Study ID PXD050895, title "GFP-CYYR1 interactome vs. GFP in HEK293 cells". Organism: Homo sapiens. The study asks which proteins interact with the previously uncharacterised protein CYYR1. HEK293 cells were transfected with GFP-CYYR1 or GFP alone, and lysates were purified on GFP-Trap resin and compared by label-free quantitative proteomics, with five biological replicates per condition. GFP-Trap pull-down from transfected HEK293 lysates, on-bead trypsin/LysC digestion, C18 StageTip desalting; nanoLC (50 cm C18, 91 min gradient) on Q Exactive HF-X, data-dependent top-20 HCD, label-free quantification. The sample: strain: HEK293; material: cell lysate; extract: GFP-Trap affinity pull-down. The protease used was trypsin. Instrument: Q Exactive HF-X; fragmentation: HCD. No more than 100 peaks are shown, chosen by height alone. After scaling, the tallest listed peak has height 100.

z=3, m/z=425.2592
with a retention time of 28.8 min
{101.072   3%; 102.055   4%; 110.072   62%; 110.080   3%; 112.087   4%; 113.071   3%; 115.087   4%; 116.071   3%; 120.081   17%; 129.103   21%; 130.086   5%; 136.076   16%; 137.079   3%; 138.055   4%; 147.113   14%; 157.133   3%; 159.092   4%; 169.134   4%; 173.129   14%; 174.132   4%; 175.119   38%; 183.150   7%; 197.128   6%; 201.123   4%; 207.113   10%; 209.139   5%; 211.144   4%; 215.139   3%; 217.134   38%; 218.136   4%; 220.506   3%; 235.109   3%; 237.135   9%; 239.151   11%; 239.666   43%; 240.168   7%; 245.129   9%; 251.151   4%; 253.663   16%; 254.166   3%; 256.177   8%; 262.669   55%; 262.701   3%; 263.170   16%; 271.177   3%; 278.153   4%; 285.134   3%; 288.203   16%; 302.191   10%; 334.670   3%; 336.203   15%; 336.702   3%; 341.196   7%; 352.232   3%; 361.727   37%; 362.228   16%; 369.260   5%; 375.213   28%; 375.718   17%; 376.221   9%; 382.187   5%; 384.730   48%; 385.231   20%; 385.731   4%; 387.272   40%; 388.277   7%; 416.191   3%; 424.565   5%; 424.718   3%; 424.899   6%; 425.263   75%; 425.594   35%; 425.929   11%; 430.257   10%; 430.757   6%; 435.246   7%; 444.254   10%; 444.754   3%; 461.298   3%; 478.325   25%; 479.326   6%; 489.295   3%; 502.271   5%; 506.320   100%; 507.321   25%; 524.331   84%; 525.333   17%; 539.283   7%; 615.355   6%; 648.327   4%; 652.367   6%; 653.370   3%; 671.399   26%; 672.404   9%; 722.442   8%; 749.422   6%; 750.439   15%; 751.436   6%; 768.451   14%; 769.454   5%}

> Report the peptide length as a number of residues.
10 residues.

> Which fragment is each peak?
175.119 (y1); 288.203 (y2); 387.272 (y3); 524.331 (y4); 262.669 (y4^2+); 671.399 (y5); 336.203 (y5^2+); 768.451 (y6); 384.730 (y6^2+); 256.177 (b2); 369.260 (b3); 506.320 (b4); 253.663 (b4^2+); 302.191 (b5^2+); 750.439 (b6); 444.254 (b7^2+); 271.177 (y2-17); 239.151 (b2-17); 120.081 (b2-17^2+); 352.232 (b3-17); 489.295 (b4-17); 435.246 (b7-18^2+); 478.325 (a4); 722.442 (a6); 425.263 (prec^3+); 209.139 (HV-28 internal); 217.134 (PF-28 internal); 237.135 (HV internal); 245.129 (PF internal); 251.151 (LH internal); 285.134 (FH internal); 382.187 (HPF internal); 110.072 (Imm-H); 112.087 (Imm-R-17); 218.136 (PF-28 internal isotope); 254.166 (b4^2+ isotope); 263.170 (y4^2+ isotope); 336.702 (y5^2+ isotope); 385.231 (y6^2+ isotope); 385.731 (y6^2+ 2nd isotope); 388.277 (y3 isotope); 425.594 (prec^3+ isotope); 425.929 (prec^3+ 2nd isotope); 444.754 (b7^2+ isotope); 479.326 (a4 isotope); 507.321 (b4 isotope); 525.333 (y4 isotope); 672.404 (y5 isotope); 751.436 (b6 isotope); 769.454 (y6 isotope)

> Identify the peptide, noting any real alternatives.
VRLHPFHVIR
Confidence: 99%